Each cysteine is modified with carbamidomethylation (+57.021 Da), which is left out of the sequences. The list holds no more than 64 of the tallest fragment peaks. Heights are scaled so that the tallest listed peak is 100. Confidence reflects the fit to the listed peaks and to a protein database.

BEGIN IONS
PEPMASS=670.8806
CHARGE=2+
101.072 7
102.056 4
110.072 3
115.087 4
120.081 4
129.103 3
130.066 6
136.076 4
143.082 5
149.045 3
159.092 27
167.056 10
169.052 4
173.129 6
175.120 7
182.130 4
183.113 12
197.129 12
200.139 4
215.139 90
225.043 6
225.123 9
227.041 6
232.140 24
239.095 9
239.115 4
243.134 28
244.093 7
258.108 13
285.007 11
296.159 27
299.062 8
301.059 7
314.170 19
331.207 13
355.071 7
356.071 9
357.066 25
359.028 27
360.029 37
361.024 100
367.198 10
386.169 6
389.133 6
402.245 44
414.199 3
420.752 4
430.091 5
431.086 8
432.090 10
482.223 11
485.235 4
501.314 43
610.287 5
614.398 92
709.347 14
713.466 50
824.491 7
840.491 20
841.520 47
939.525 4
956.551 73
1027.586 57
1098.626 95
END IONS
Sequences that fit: {"EIAADQVLVAVGR": "99%"}
Theoretical neutral mass: 1339.7460 Da
Precursor mass error: +0.5 ppm
Source protein: Dihydrolipoyl dehydrogenase (lpdV, Q9I1L9)
Location: 260-272
Taxon: Pseudomonas aeruginosa
Order not fixed by the main ion series: E1-I2
Assignments:
1098.626 → y(11)+
614.398 → y(6)+
215.139 → a(2)+
956.551 → y(9)+
1027.586 → y(10)+
713.466 → y(7)+
841.520 → y(8)+
402.245 → y(4)+
501.314 → y(5)+
243.134 → b(2)+
296.159 → b(3)-H2O+
232.140 → y(2)+
314.170 → b(3)+
709.347 → b(7)-H2O+
331.207 → y(3)+
258.108 → int(AAD)
482.223 → b(5)-H2O+
367.198 → b(4)-H2O+
225.123 → b(2)-H2O+
175.120 → y(1)+
244.093 → int(DQ)
824.491 → y(8)-NH3+
101.072 → Imm-Q
386.169 → int(AADQ)
143.082 → int(AA)
610.287 → b(6)-H2O+
102.056 → a(1)+
115.087 → int(AA-CO)
414.199 → int(ADQV)

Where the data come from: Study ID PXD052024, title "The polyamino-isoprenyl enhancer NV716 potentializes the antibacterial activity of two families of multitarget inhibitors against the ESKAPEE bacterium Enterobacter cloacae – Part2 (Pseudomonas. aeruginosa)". Material from Pseudomonas aeruginosa BWHPSA046 was analysed. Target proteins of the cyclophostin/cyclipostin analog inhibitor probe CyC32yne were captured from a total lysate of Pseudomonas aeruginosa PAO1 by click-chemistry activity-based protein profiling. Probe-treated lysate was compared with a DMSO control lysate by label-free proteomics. Sample details: strain: PAO1; material: total cell lysate; extract: streptavidin enrichment of desthiobiotin-clicked proteins. The proteins were cleaved with trypsin. Mass spectrometer used: Q Exactive Plus. Where isotope peaks gave a fragment's charge, it was converted to its singly charged m/z.